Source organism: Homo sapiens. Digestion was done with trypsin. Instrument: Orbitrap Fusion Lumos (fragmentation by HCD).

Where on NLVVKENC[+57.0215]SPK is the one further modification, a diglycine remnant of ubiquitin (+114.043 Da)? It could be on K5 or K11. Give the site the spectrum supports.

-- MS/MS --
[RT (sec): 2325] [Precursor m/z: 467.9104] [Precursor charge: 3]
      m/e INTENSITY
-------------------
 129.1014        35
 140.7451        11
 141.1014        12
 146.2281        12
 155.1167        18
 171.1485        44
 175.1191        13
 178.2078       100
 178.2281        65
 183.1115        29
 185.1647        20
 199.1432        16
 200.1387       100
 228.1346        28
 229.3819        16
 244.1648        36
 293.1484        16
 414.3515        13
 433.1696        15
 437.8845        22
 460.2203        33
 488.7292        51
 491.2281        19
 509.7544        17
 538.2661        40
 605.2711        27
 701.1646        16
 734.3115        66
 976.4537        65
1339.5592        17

Evidence: y2 at 244.1648, y4 at 491.2281 and y6 at 734.3115. Fits K5. Does not fit K11. Localized to K5: NLVVK[+114.0429]ENC[+57.0215]SPK.

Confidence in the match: 99%
Peak assignments:
- y1-H2O, 129.10
- int VV-CO, 171.15
- int VV, 199.14
- a2, 200.14
- b2, 228.13
- y2, 244.16
- y7(2+), 488.73
- y4, 491.23
- y8(2+), 538.27
- y5, 605.27
- y6, 734.31
- y7, 976.45